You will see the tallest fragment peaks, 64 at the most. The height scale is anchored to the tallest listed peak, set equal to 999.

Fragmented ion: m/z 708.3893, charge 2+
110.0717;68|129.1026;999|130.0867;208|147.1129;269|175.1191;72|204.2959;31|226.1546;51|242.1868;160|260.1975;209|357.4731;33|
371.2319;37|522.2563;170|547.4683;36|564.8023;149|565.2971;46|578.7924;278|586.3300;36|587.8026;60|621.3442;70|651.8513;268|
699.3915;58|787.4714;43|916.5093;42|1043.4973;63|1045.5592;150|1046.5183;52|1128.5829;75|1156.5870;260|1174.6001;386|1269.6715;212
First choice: LKEEEEREIIK - 99%
PTMs: none; Theoretical neutral mass: 1414.7668 Da; Share of listed intensity explained: 84%; Bonds covered: 8 of 10; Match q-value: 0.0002; Source protein: Ras association domain-containing protein 4 (RASSF4, Q9H2L5); Protein positions: 288-298; Residues the ladder does not order: E6-E8
Identified fragments:
* 129.1026 = y1-H2O
* 130.0867 = y1-NH3
* 147.1129 = y1
* 242.1868 = b2
* 260.1975 = y2
* 371.2319 = b3
* 522.2563 = b8^2
* 578.7924 = b9^2
* 587.8026 = y9^2
* 651.8513 = y10^2
* 699.3915 = prec-H2O^2
* 787.4714 = y6
* 916.5093 = y7
* 1043.4973 = b8
* 1045.5592 = y8
* 1156.5870 = b9
* 1174.6001 = y9
* 1269.6715 = b10

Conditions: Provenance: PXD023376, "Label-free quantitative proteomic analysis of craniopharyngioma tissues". Sampled organism(s): Homo sapiens. Sample details: material: tumor tissue; clinical group: adamantinomatous craniopharyngioma. The peptides come from proteins digested with trypsin. Acquisition: HCD on Q Exactive Plus.